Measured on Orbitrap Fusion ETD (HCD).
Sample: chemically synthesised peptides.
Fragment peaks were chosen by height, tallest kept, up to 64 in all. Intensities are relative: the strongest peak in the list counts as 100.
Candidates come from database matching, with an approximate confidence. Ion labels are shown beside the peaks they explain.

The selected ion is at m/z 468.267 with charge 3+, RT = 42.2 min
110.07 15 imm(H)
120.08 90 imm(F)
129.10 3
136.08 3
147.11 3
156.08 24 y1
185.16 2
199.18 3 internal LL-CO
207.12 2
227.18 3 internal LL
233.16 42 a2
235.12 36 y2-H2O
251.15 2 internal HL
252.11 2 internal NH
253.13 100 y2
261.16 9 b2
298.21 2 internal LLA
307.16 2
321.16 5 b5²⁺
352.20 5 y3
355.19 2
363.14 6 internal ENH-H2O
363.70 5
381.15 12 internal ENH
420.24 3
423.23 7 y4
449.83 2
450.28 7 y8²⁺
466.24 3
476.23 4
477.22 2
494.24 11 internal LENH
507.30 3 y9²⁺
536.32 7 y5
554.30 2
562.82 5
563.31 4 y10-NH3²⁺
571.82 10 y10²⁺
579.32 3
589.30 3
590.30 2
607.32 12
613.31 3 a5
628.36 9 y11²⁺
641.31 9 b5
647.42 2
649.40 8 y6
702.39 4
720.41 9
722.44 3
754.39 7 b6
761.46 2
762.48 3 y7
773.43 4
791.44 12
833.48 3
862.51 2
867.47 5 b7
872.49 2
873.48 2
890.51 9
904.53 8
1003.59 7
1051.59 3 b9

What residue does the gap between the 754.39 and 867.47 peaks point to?
Between the peaks lies a gap of 113.08, matching leucine or isoleucine (L/I), for which the residue mass is 113.08.

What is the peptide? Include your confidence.
FLENHLLLAVPH (0.99)